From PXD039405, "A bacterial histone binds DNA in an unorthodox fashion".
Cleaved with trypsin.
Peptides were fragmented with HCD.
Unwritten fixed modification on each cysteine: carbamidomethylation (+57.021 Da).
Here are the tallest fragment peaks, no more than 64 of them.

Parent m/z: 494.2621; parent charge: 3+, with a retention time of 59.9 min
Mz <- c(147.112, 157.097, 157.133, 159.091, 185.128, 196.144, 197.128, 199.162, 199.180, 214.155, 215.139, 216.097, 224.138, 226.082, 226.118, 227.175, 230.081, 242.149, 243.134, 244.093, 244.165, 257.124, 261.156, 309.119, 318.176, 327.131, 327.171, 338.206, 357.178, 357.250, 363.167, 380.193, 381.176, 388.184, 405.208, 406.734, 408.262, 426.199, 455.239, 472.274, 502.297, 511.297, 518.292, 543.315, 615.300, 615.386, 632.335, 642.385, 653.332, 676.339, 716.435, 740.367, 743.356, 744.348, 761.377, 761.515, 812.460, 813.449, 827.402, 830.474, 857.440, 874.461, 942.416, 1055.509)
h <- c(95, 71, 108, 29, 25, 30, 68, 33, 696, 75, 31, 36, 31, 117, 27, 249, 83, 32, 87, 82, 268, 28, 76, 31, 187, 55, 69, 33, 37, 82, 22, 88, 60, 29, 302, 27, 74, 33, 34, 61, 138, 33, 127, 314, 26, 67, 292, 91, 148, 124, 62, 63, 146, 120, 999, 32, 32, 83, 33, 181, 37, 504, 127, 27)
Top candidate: QLIAIDSSPTHGNK
Est. probability: 90%
Lower-ranked matches: nothing close
Precursor mass error: -2.5 ppm | Bonds covered: 10 of 13 | Observed mass: 1479.764 Da | Stretches of unproven order: Q1-L2, I3-A4, P9-T10
Assigned peaks: y1 = 147.11; a2 = 214.16; b2-H2O = 224.14; b2 = 242.15; y2 = 261.16; y3 = 318.18; y6^2+ = 327.17; b3-NH3 = 338.21; b4-H2O = 408.26; y4 = 455.24; y6 = 653.33; y7 = 740.37; y8 = 827.40; y9 = 942.42; y10 = 1055.51
Apparently also in the isolation window: ILENLSGNK/2 at m/z 494.28, with b2 = 227.18; y4 = 405.21; y5 = 518.29; y6 = 632.34; y7 = 761.38; y8 = 874.46